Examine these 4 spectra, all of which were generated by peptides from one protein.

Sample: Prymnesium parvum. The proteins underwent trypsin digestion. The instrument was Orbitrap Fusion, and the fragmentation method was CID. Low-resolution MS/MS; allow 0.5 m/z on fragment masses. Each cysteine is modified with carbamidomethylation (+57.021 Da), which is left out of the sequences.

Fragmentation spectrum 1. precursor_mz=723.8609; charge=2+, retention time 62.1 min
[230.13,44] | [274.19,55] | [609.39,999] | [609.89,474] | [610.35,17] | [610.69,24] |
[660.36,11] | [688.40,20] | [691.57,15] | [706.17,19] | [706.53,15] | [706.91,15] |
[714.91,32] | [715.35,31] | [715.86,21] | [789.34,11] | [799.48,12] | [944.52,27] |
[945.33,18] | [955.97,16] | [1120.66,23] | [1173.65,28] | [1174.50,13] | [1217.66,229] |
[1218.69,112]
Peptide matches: {"TQPPAYTGEIDVR": 0.99}
Fragment matches: b2 at 230.13, y2 at 274.19, y11(2+) at 609.39, p-18(2+) at 714.91, y10 at 1120.66, b11 at 1173.65, b11 M+1 at 1174.50, y11 at 1217.66, y11 M+1 at 1218.69

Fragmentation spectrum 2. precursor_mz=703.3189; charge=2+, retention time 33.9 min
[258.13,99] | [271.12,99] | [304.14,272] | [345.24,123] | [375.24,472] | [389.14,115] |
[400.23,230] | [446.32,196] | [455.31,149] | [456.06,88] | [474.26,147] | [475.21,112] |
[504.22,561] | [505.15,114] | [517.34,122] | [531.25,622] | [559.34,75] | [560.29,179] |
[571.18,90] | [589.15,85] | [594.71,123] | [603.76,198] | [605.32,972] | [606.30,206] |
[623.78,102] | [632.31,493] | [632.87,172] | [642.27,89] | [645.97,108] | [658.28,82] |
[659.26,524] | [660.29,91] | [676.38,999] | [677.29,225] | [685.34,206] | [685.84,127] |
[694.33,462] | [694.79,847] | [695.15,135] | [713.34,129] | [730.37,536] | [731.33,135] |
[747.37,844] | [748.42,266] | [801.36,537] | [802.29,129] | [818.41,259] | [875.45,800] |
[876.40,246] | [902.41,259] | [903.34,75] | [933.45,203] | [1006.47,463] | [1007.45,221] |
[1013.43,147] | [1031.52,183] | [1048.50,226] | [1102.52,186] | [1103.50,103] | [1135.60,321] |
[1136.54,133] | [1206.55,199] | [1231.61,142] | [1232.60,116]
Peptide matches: {"AAQEMQAATEAER": 0.99}
Fragment matches: b3 at 271.12, y2 at 304.14, y3 at 375.24, b4 at 400.23, y4 at 504.22, y4 M+1 at 505.15, b5 at 531.25, y10-18(2+) at 559.34, y5 at 605.32, y5 M+1 at 606.30, y11(2+) at 632.31, b6-17 at 642.27, b6 at 659.26, b6 M+1 at 660.29, y6 at 676.38, y6 M+1 at 677.29, p-18(2+) at 694.79, b7-17 at 713.34, b7 at 730.37, b7 M+1 at 731.33, y7 at 747.37, y7 M+1 at 748.42, b8 at 801.36, b8 M+1 at 802.29, y8 at 875.45, y8 M+1 at 876.40, b9 at 902.41, b9 M+1 at 903.34, y9 at 1006.47, y9 M+1 at 1007.45, b10-18 at 1013.43, b10 at 1031.52, b11 at 1102.52, b11 M+1 at 1103.50, y10 at 1135.60, y10 M+1 at 1136.54, b12 at 1231.61, b12 M+1 at 1232.60

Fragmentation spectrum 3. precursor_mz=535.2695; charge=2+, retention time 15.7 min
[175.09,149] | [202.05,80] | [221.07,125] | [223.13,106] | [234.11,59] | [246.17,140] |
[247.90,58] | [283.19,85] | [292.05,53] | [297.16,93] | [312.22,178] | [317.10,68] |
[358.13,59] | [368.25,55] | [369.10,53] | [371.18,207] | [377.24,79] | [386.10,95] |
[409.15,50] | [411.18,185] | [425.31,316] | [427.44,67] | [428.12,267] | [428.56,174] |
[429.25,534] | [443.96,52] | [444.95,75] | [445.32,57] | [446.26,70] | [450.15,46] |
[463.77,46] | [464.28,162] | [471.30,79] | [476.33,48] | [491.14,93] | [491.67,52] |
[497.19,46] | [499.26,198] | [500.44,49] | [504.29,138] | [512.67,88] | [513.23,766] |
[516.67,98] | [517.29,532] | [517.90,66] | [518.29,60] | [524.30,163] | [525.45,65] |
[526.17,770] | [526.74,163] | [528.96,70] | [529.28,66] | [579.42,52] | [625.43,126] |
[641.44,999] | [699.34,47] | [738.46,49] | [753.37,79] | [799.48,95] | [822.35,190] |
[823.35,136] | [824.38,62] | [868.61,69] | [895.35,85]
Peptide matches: {"SNDQTVLHR": 0.99}
Fragment matches: y1 at 175.09, b2 at 202.05, y2 at 312.22, b3 at 317.10, y6(2+) at 377.24, y3 at 425.31, b4-17 at 428.12, b4 at 445.32, y4 at 524.30, y4 M+1 at 525.45, p-18(2+) at 526.17, b5-17 at 529.28, y5 at 625.43, y7 at 868.61, b8 at 895.35

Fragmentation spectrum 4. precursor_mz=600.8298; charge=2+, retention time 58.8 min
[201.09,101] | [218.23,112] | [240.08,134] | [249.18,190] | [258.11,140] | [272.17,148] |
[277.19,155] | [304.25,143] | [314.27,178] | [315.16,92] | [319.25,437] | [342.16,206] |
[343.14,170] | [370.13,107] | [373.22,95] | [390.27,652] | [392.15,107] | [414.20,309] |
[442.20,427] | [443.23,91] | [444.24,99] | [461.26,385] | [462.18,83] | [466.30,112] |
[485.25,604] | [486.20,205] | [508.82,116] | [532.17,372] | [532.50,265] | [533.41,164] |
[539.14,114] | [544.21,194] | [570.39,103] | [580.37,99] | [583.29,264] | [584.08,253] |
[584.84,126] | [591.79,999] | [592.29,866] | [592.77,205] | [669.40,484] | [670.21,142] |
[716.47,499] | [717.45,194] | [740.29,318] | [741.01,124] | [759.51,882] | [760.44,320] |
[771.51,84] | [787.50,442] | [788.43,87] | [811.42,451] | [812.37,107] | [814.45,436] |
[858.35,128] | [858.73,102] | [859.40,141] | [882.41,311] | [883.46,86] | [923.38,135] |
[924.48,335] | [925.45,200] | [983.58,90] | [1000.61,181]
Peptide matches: {"AEAAAAIAAAATAK": 0.99}
Fragment matches: b2 at 201.09, y2 at 218.23, b3 at 272.17, y3 at 319.25, b4 at 343.14, y4-17 at 373.22, y4 at 390.27, b5 at 414.20, y5-17 at 444.24, y5 at 461.26, y5 M+1 at 462.18, b6 at 485.25, b6 M+1 at 486.20, a7 at 570.39, b7-18 at 580.37, p-18(2+) at 591.79, b8 at 669.40, b8 M+1 at 670.21, y8 at 716.47, y8 M+1 at 717.45, b9 at 740.29, y9 at 787.50, y9 M+1 at 788.43, b10 at 811.42, b10 M+1 at 812.37, b11 at 882.41, b11 M+1 at 883.46, b12 at 983.58, y12 at 1000.61

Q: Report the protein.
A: Calmodulin (AB1Y20_001329, A0AB34KD48).